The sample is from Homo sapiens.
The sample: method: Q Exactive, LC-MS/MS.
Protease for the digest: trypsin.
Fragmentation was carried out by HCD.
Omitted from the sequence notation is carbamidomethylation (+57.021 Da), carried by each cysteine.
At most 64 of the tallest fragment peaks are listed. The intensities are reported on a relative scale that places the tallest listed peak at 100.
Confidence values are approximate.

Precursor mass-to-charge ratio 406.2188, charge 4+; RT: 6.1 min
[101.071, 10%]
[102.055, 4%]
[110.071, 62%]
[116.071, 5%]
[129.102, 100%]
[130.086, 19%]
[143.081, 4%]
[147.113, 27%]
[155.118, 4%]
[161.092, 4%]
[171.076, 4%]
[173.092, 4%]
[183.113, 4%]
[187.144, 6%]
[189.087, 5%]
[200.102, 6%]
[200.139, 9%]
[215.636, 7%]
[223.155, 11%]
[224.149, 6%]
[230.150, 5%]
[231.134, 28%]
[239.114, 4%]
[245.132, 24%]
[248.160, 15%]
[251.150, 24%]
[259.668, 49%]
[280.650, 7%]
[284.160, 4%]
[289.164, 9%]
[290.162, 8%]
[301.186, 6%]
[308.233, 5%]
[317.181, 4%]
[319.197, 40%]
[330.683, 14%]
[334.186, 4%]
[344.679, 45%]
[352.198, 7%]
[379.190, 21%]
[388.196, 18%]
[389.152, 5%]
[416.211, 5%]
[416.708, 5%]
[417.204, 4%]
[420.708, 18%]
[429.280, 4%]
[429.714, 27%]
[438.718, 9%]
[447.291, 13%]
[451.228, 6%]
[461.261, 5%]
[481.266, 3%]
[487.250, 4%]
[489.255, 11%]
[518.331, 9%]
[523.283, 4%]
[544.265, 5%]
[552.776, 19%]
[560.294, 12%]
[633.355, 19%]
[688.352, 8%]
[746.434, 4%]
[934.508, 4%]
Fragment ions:
  101.071 Imm-Q
  110.071 Imm-H
  116.071 y2-17^2
  129.102 y1-18
  130.086 y1-17
  147.113 y1
  161.092 internal-ST-28
  171.076 internal-ST-18
  173.092 internal-AT
  189.087 internal-ST
  200.102 internal-AQ
  200.139 internal-AK
  215.636 y4-17^2
  223.155 a2
  224.149 y4^2
  230.150 y2-18
  231.134 y2-17
  239.114 internal-TH
  245.132 b4^2
  248.160 y2
  251.150 b2
  259.668 y5^2
  280.650 b5^2
  301.186 y3-18
  317.181 y6^2
  319.197 y3
  334.186 b3-18
  344.679 b6^2
  352.198 b3
  379.190 b7-18^2
  388.196 b7^2
  429.280 y4-18
  429.714 b8-18^2
  438.718 b8^2
  447.291 y4
  461.261 a4
  489.255 b4
  518.331 y5
  523.283 y10-17^2
  544.265 b10-17^2
  552.776 b10^2
  560.294 b5
  633.355 y6
  688.352 b6
  746.434 y7
Interpretation: HLTHAQSTLDAKATK
Assignment confidence: fairly confident, 90%
Mods: none; Formula: C69H116N22O23; Theoretical neutral mass: 1620.8584 Da; Precursor mass error: -7.6 ppm; Matched intensity: 86%; Cleavages seen: 13 of 14; Residues whose order the peaks leave open: H1-L2